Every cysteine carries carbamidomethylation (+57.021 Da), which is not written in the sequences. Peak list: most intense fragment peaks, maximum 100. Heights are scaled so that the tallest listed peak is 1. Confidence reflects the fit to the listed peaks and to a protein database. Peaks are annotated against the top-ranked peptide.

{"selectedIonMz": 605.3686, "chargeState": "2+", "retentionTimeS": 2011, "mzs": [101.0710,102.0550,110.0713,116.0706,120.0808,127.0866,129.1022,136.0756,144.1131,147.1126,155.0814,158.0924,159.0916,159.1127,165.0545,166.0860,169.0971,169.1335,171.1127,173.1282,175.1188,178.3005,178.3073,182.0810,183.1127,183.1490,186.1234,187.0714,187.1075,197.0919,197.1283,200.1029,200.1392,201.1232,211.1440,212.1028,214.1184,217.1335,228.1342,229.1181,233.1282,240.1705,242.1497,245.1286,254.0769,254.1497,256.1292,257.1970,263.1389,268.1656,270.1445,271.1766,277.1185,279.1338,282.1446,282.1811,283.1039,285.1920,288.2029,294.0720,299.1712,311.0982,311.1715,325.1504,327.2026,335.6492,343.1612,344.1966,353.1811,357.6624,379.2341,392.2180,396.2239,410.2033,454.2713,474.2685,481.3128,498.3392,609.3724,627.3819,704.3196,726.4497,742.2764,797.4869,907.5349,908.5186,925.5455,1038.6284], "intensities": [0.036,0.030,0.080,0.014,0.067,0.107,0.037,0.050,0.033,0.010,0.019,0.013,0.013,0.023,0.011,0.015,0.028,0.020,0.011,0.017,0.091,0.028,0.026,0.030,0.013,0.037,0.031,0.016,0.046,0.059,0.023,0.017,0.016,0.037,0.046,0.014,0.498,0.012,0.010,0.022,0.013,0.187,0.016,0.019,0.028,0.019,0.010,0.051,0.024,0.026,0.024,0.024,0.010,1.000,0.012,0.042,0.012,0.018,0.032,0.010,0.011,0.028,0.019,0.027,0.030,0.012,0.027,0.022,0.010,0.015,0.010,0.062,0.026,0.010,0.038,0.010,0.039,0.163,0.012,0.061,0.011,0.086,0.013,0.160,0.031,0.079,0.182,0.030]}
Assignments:
immonium Q 101.0710
immonium E 102.0550
a1 144.1131
y1-NH3 158.0924
y1 175.1188
a2 257.1970
b2-NH3 268.1656
y2-NH3 271.1766
b2 285.1920
y2 288.2029
int. QAV 299.1712
b3-NH3 396.2239
y8-H2O 2+ 454.2713
y4-NH3 481.3128
y4 498.3392
y5-H2O 609.3724
y5 627.3819
y6 726.4497
y7 797.4869
y8-H2O 907.5349
y8-NH3 908.5186
y8 925.5455
y9 1038.6284
Best match: K(carb)IQAVEPILR (highly likely)
PTMs: carbamylation on K1
Formula: C54H96N16O15
Cleavages seen: 8 of 9
Protein: Peptidase M14 domain-containing protein (O3P69_009880, A0AAW0SN24)
Location: 111-120
Neutral mass: 1208.723 Da

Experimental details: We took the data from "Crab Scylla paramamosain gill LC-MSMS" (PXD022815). The sample was obtained from Scylla paramamosain. Protease: trypsin. The fragmentation method was HCD, and the measurements were made on Orbitrap Fusion Lumos.